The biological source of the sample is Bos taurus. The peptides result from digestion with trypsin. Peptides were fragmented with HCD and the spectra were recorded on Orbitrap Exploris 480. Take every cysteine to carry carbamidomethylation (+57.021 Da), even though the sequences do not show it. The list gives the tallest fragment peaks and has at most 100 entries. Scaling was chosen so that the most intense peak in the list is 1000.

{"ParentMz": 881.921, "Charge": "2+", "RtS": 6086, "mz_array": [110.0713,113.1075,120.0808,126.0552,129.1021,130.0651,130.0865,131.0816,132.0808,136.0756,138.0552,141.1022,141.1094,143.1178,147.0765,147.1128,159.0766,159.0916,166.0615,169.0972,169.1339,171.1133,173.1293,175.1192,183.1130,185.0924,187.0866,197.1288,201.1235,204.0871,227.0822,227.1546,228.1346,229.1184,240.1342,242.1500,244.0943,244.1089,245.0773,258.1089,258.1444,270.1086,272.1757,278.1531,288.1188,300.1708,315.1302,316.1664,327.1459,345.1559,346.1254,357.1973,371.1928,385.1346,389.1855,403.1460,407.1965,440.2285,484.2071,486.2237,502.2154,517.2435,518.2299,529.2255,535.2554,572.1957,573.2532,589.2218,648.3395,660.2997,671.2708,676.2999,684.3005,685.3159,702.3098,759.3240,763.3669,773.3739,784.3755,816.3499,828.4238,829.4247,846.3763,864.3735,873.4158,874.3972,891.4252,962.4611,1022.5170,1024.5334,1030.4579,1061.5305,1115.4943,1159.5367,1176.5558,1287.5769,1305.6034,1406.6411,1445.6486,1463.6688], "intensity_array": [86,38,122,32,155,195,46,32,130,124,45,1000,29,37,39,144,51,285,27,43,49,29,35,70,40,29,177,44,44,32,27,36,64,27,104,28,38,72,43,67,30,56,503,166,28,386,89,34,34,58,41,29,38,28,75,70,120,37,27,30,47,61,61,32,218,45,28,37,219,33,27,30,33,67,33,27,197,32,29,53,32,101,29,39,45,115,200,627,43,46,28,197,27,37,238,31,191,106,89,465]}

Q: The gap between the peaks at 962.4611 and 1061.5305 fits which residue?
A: The gap is 99.0694, which matches valine (V), residue mass 99.0684.

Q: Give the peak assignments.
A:
y8	962.46
a2	272.18
y13	1463.67
b2	300.17
immonium W	159.09
y10	1176.56
y5	648.34
y4	535.26
y7	891.43
y9	1061.53
y6	763.37
y11	1305.60
y2	278.15
y1-H2O	129.10
y1	147.11
y3	407.20
y7-NH3	874.40
y12	1406.64
int(AQD)	315.13
y13-H2O	1445.65
y3-H2O	389.19
int(WG)	244.11
int(GTED)	403.15
int(QE)	258.11
y4-NH3	518.23
y4-H2O	517.24
int(WGT)	345.16
int(GTE-H2O)	270.11
int(GT)	159.08
y1-NH3	130.09
int(DI-CO)	201.12
int(ED)	245.08
int(TED)	346.13
int(QD)	244.09
int(IQE)	371.19
int(VA-CO)	143.12
b4-H2O	440.23
y10-NH3	1159.54
int(WGT-H2O)	327.15
b6-H2O	684.30
b6	702.31
int(GT-CO)	131.08
int(VA)	171.11
int(GTE)	288.12
int(IQ)	242.15
b10	1115.49
int(DI)	229.12

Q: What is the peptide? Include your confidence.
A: LWGTEDVAQDIQEMK 99%

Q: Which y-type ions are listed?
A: y1, y2, y3, y4, y5, y6, y7, y8, y9, y10, y11, y12 and y13.

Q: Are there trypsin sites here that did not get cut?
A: No missed sites.